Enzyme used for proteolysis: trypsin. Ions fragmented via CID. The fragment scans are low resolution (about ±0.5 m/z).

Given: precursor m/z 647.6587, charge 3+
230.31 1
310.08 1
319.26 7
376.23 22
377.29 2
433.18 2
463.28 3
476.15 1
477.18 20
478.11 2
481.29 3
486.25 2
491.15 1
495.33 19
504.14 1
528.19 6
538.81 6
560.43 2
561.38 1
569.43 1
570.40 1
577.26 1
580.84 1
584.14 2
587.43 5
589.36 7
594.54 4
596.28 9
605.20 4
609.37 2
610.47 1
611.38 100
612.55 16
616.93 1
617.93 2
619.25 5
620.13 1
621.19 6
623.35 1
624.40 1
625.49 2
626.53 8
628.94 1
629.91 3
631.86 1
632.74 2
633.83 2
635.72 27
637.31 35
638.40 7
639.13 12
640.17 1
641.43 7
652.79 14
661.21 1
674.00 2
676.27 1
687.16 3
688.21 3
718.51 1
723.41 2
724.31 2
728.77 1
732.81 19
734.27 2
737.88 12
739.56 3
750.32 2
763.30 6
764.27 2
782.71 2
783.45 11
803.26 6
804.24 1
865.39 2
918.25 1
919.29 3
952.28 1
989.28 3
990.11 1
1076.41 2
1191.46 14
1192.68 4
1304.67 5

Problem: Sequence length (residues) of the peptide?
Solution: Length: 12 residues.

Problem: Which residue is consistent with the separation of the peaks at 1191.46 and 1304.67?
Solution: The peaks are 113.21 apart, matching leucine or isoleucine (L/I) with residue mass 113.08.

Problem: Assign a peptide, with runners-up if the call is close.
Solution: (tmt)-INC(cam)ADWSDIC(cam)TK(tmt) (prob. 99%)

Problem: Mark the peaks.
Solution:
mz,ion
376.23,y1
637.31,y3
319.26,y3²⁺
750.32,y4
865.39,y5
433.18,y5²⁺
803.26,b5
989.28,b6
495.33,b6²⁺
1076.41,b7
538.81,b7²⁺
1191.46,b8
596.28,b8²⁺
1304.67,b9
652.79,b9²⁺
732.81,b10²⁺
783.45,b11²⁺
619.25,y3-H2O
589.36,a3
477.18,y2 or y6²⁺
377.29,y1 M+1
620.13,y3-H2O M+1
638.40,y3 M+1
804.24,b5 M+1
990.11,b6 M+1

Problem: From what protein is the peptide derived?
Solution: Thioredoxin domain-containing protein 16 (Txndc16, Q7TN22), residues 448 to 459.

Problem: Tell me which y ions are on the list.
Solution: y1, y3, y4 and y5.